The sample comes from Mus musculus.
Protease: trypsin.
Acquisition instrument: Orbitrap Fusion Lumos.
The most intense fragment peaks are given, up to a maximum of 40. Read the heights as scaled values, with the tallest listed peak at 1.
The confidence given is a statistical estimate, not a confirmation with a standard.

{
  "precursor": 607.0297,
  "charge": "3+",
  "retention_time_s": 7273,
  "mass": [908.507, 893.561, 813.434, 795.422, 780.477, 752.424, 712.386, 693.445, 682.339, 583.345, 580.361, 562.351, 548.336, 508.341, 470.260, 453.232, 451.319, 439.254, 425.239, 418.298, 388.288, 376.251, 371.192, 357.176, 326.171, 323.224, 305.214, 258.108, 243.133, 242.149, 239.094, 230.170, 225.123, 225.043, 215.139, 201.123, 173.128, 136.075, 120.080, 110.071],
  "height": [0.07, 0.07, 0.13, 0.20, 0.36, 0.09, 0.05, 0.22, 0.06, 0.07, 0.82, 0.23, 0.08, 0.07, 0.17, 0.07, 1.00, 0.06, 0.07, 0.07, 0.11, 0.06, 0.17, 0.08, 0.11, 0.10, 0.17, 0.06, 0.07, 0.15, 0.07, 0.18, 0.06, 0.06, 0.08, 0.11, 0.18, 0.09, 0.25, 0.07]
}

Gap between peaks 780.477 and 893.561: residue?
A residue mass of 113.084, that of leucine or isoleucine (L/I), matches the observed gap of 113.084.

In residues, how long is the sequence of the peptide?
13 residues in total.

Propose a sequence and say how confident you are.
LQEVIETLLSLEK(tmtpro) (confidence 0.99)

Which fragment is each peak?
451.32 = y1; 580.36 = y2; 693.45 = y3; 780.48 = y4; 893.56 = y5; 242.15 = b2; 371.19 = b3; 470.26 = b4; 583.35 = b5; 712.39 = b6; 813.43 = b7; 562.35 = y2-H2O; 225.12 = b2-NH3; 453.23 = b4-NH3; 795.42 = b7-H2O; 908.51 = b8-H2O; 173.13 = internal-LS-CO; 201.12 = internal-LS; 215.14 = internal-TL; 243.13 = internal-IE; 258.11 = internal-QE; 357.18 = internal-QEV; 305.21 = cleaved tag

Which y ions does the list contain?
y1, y2, y3, y4 and y5.

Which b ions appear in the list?
b2, b3, b4, b5, b6 and b7.

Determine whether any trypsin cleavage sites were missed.
None were missed.